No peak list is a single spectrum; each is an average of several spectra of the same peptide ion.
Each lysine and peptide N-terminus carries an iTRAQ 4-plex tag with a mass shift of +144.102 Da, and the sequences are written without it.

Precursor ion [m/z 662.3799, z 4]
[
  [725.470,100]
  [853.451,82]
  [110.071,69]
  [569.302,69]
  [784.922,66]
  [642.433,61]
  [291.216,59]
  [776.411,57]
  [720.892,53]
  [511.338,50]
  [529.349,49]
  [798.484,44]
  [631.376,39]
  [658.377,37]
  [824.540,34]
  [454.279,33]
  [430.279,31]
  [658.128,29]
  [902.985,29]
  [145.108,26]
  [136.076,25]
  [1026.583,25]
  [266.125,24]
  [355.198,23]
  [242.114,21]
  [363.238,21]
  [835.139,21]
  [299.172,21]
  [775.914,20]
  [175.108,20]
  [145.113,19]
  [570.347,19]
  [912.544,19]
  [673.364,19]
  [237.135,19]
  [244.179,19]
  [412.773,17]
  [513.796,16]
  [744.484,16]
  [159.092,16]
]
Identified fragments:
* 291.216 = y1 +K
* 454.279 = y2 +Y
* 912.544 = y5 +GKE
* 1026.583 = y6 +N
* 513.796 = y6++
* 720.892 = y9++ +DWL
* 784.922 = y10++ +Q
* 853.451 = y11++ +H
* 569.302 = y11+++
* 902.985 = y12++ +V
* 244.179 = b1 +V
* 430.279 = b3 +VS
* 529.349 = b4 +V
* 642.433 = b5 +L
* 775.914 = y10-H2O++
* 776.411 = y10-NH3++
* 511.338 = b4-H2O
* 725.470 = b6-H2O
* 824.540 = b7-H2O
* 658.128 = precursor-NH3++++
* 237.135 = internal VH
* 266.125 = internal HQ
* 110.071 = imm H
* 136.076 = imm Y
* 159.092 = imm W
* 145.108 = intact tag
* 658.377 = precursor-NH3++++ 13C
Best candidate: VVSVLTVVHQDWLNGKEYK (99%)
Modified residues: only the fixed ones
Order not shown by the fragments: V2-S3, T6-V7, D11-L13, G15-E17

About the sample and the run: The sample derives from Plasmodium falciparum. The technique used to fragment the peptides was HCD.